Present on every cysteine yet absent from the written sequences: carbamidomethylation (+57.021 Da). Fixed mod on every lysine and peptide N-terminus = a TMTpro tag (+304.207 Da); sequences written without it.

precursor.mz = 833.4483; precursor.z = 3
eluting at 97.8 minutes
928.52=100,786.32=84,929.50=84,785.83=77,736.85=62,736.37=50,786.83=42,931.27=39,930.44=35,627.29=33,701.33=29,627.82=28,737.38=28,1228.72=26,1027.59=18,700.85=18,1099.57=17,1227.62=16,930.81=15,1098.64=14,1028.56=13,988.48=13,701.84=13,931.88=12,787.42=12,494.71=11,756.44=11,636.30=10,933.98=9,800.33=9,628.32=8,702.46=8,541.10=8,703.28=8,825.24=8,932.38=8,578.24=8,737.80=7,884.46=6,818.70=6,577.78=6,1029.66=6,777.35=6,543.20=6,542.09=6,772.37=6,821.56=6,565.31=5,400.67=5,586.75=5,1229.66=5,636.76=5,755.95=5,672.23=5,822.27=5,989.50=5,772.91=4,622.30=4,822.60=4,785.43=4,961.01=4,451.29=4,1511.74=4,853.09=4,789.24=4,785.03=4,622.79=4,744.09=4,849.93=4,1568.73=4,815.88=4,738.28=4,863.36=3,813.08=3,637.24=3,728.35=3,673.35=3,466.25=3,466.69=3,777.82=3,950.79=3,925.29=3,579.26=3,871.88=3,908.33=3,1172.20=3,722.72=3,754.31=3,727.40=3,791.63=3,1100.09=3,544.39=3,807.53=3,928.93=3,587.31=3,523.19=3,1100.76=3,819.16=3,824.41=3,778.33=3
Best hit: THEQMGPSVEAVPETLLSLR (confidence 0.99)
Monoisotopic mass: 2497.3171 Da; Matched intensity: 36%
Marked peaks:
| m/z | ion |
|---|---|
| 466.25 | b5++ |
| 494.71 | b6++ |
| 636.30 | b9++ |
| 701.33 | b10++ |
| 702.46 | y6+ |
| 736.85 | b11++ |
| 755.95 | y14++ |
| 786.32 | b12++ |
| 800.33 | b4+ |
| 849.93 | y16++ |
| 928.52 | y8+ |
| 931.27 | b5+ |
| 988.48 | b6+ |
| 989.50 | b6+ iso1 |
| 1027.59 | y9+ |
| 1028.56 | y9+ iso1 |
| 1098.64 | y10+ |
| 1227.62 | y11+ |

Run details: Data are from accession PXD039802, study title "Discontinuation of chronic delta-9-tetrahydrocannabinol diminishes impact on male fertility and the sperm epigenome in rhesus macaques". Species of origin: Macaca mulatta. Sample details: run type: fraction series; material: seminal fluid; mixed conditions: pre-THC, moderate THC, heavy THC and post-discontinuation samples plus pooled reference. The peptides result from digestion with trypsin. The data come from Orbitrap Fusion. The fragment scans are low resolution (about ±0.5 m/z).